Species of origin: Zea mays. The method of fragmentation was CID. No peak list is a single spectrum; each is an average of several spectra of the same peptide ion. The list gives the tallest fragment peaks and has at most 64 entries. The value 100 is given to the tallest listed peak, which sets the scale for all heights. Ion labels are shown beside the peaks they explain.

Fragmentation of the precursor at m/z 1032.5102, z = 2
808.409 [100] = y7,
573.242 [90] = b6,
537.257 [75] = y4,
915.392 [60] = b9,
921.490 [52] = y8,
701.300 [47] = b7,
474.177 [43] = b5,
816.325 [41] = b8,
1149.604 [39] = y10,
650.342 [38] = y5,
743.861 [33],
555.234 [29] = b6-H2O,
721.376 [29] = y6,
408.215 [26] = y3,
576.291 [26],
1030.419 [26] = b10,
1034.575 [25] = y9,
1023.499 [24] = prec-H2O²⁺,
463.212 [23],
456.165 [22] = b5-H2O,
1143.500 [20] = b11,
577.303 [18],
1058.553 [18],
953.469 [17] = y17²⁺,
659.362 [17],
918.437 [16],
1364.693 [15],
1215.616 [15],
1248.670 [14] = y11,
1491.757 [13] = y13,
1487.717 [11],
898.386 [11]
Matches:
1. SAGEEVQDVDIISAIEFNK: 99%
Formula: C89H142N22O34
Theoretical neutral mass: 2063.0059 Da
Explained intensity: 80%
Cleavages seen: 13 of 18